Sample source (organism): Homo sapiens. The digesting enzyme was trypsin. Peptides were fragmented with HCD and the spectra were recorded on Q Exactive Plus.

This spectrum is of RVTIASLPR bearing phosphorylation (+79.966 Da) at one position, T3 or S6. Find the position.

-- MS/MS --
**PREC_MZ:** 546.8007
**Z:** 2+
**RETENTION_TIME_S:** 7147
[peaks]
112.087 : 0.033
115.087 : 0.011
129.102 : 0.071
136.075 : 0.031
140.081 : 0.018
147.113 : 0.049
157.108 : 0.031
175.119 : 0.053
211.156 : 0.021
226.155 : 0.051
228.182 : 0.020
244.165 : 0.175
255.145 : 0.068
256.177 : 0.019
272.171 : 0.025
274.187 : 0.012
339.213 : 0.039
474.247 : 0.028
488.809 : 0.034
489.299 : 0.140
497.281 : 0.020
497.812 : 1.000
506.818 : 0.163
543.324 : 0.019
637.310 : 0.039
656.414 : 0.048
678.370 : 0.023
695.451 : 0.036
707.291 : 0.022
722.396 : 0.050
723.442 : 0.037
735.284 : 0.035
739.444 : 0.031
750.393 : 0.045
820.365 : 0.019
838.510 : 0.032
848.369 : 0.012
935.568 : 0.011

The position is T3, as in RVT(ph)IASLPR. y(5)+ at 543.324 and y(6)+ at 656.414 can be matched with the modification on T3, but not with it on S6.

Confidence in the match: confident
Explained peaks: 175.119 is y(1)+, 272.171 is y(2)+, 543.324 is y(5)+, 656.414 is y(6)+, 256.177 is b(2)+, 157.108 is y(1)-H2O+, 255.145 is y(2)-NH3+, 739.444 is y(7)-H3PO4+, 838.510 is y(8)-H3PO4+, 339.213 is b(3)-H3PO4+, 723.442 is b(7)-H3PO4+, 228.182 is a(2)+, 497.812 is parent-H3PO4++, 112.087 is imm. R-NH3